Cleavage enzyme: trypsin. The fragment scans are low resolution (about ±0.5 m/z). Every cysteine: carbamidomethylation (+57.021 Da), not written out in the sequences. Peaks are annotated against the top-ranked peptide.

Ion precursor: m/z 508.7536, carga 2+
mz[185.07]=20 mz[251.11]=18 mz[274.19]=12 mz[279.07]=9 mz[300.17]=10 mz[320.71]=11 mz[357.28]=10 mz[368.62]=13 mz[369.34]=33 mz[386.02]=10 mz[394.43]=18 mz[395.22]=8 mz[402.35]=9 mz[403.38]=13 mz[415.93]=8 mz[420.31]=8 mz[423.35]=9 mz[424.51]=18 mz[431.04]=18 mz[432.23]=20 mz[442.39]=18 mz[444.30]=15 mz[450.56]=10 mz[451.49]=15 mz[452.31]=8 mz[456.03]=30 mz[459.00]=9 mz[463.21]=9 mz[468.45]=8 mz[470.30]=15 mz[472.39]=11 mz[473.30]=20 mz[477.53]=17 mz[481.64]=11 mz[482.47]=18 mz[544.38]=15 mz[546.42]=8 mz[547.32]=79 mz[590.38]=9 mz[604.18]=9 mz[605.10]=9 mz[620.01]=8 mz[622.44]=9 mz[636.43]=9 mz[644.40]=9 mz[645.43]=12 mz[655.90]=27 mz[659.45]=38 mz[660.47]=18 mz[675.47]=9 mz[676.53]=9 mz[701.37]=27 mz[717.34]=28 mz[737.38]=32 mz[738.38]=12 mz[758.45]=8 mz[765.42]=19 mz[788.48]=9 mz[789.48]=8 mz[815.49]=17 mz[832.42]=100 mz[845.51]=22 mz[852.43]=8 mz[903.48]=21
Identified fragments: 432.23 = y4; 547.32 = y5; 274.19 = y5^2; 717.34 = y7; 832.42 = y8; 903.48 = y9; 185.07 = b2; 300.17 = b3; 357.28 = b4; 470.30 = b5
Rank 1: IADGLDAAS(+27.99)R, probability 0.75